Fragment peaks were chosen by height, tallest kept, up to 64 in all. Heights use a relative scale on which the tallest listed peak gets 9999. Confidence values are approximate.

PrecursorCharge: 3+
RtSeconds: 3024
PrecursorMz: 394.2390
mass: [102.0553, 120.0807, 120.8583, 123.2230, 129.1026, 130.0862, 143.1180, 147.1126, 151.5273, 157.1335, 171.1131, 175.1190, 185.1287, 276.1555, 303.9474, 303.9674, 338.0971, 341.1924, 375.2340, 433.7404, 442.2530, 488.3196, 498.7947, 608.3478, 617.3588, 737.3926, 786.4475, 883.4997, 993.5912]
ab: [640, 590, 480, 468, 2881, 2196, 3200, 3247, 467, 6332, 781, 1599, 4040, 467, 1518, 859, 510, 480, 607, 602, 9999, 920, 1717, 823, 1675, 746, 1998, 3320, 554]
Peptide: LALPSRPGLEK
Chance of being right: 99%
Modified residues: none
Formula: C53H93N15O15
Error: -2.0 ppm
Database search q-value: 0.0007
Protein: Uncharacterized protein C19orf47 homolog (2310022A10Rik, G5E8E3)
Measured neutral mass: 1179.695 Da
Stretches of unproven order: L1-A2, S5-L9
Fragment annotation: y8^2+ at 442.2530; a2 at 157.1335; b2 at 185.1287; y8 at 883.4997; y1 at 147.1126; int(GL-28) at 143.1180; y1-18 at 129.1026; y1-17 at 130.0862; y7 at 786.4475; y9^2+ at 498.7947; int(PSRPGL) at 608.3478; int(GL) at 171.1131; Imm-E at 102.0553; y8-17^2+ at 433.7404; int(PSR) at 341.1924; y2 at 276.1555

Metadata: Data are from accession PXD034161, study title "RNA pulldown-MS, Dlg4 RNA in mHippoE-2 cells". The specimen is from Mus musculus. The sample: strain: mHippoE-2; material: hippocampal cell line lysate; extract: RNA pulldown, streptavidin-agarose, biotin elution. The digesting enzyme was trypsin. Acquisition was done on Q Exactive HF.